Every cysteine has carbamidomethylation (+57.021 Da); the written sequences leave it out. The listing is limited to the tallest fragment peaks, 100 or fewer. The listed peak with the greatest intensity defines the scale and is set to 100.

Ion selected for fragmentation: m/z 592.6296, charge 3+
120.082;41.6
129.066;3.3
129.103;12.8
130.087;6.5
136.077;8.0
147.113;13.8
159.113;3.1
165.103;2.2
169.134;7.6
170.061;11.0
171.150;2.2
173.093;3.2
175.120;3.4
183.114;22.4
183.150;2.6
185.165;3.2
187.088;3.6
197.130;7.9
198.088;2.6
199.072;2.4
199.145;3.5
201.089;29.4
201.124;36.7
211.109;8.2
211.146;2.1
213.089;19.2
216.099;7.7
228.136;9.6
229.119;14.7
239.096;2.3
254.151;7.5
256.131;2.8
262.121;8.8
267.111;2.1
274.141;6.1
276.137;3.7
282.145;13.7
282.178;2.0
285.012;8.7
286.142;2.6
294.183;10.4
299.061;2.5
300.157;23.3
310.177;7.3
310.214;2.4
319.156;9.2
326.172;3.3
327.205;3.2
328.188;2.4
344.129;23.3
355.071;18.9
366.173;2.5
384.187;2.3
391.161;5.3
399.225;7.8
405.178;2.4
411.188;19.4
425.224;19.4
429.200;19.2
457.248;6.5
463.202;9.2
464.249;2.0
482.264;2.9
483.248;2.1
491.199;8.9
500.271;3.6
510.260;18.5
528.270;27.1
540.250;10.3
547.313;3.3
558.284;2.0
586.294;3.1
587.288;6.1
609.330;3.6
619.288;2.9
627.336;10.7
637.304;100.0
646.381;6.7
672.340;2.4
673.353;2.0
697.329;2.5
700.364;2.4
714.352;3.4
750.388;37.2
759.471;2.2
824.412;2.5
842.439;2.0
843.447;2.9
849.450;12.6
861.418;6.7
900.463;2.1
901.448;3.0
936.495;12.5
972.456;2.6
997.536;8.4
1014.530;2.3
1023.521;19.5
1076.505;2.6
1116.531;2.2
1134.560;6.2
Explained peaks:
120.082,Imm-F
129.103,y1-H2O
130.087,y1-NH3
136.077,Imm-Y
147.113,y1
262.121,b2
310.177,y2
391.161,b3
457.248,y3
586.294,y4
587.288,b5
697.329,y5-NH3
700.364,b6
714.352,y5
861.418,y6
972.456,y7-NH3
1076.505,y8
Candidate: FNEPVLSQFQEFYK (prob. 90%)
Theoretical neutral mass: 1774.8566 Da; Precursor mass error: +5.8 ppm; Explained intensity: 15%; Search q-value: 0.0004

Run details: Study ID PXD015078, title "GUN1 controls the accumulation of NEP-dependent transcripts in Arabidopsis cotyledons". The biological material was derived from Arabidopsis thaliana. Protein cleavage by trypsin. Spectrometer: Q Exactive.